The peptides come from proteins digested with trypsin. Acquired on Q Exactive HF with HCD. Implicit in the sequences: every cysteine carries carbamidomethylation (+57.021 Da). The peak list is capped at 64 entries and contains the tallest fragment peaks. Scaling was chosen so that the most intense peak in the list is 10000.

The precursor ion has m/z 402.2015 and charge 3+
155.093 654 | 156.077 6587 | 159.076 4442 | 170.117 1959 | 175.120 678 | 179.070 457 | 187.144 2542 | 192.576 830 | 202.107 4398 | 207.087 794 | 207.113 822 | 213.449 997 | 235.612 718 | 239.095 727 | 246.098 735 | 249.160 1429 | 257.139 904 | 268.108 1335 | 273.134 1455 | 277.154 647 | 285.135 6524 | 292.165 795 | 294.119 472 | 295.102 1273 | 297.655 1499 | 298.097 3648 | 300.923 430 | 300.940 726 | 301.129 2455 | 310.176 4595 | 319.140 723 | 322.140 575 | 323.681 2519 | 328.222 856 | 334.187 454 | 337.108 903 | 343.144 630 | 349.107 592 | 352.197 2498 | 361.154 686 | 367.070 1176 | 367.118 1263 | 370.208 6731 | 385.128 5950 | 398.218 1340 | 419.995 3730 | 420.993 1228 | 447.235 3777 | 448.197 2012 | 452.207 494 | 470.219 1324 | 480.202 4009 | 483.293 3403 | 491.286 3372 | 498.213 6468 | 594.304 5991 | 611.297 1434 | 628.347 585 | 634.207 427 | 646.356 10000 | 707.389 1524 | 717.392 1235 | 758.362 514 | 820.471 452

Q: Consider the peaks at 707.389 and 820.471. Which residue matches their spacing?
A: A difference of 113.082 is observed; it matches leucine or isoleucine (L/I), residue mass 113.084.

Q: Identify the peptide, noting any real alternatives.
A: HCSLIFHYK
Estimated probability: 99%
Alternative assignments: none in contention

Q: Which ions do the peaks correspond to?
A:
y2-H2O: 292.165
y4++: 297.655
b2: 298.097
y2: 310.176
internal CSL-H2O: 343.144
internal CSL: 361.154
b3-H2O: 367.118
b3: 385.128
internal IFH: 398.218
y3: 447.235
internal FHY: 448.197
a4: 470.219
b4-H2O: 480.202
b4: 498.213
y4: 594.304
b5: 611.297
y5: 707.389
b6: 758.362
y6: 820.471

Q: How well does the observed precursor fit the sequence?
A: The error is -2.7 ppm relative to the theoretical m/z of 402.2026.

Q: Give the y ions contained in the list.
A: y2, y3, y4, y5 and y6.